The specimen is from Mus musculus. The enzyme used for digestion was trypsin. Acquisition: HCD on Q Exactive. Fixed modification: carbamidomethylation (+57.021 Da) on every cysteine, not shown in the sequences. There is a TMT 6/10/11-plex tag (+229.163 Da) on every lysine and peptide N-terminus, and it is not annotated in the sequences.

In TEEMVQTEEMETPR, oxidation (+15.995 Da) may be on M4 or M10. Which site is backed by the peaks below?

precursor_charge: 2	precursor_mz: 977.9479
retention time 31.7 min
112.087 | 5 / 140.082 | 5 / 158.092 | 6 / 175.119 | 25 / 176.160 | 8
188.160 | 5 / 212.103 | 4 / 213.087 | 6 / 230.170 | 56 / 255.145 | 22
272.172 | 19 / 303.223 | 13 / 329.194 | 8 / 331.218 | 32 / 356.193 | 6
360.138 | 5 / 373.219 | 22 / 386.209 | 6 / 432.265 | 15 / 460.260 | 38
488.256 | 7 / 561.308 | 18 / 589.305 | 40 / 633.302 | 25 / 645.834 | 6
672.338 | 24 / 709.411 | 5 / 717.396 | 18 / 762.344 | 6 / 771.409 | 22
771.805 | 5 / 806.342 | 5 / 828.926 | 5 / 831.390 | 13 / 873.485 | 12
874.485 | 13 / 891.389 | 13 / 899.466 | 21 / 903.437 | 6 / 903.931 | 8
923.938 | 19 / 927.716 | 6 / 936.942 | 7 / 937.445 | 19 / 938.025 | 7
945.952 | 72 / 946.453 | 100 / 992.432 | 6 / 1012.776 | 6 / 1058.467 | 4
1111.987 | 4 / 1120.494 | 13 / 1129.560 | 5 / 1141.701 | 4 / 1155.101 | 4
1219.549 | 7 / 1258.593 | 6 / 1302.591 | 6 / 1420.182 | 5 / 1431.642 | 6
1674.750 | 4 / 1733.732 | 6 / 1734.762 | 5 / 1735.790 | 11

M4 accounts for y5+ at 633.302, y7+ at 891.389 and y9+ at 1120.494, which M10 cannot do. The position is M4, as in TEEM(+15.99)VQTEEMETPR.

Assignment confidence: 0.99
Explained peaks:
- 175.119: y1+
- 272.172: y2+
- 373.219: y3+
- 633.302: y5+
- 762.344: y6+
- 891.389: y7+
- 992.432: y8+
- 1120.494: y9+
- 331.218: b1+
- 460.260: b2+
- 589.305: b3+
- 158.092: y1-NH3+
- 255.145: y2-NH3+
- 356.193: y3-NH3+
- 1302.591: y11-CH4SO+
- 1431.642: y12-CH4SO+
- 672.338: b4-CH4SO+
- 771.409: b5-CH4SO+
- 899.466: b6-CH4SO+
- 1129.560: b8-CH4SO+
- 1258.593: b9-CH4SO+
- 303.223: a1+
- 432.265: a2+
- 561.308: a3+
- 945.952: precursor-CH4SO++
- 360.138: internal TEE
- 112.087: imm(R-NH3)
- 230.170: tag ion
- 946.453: precursor-CH4SO++ isotope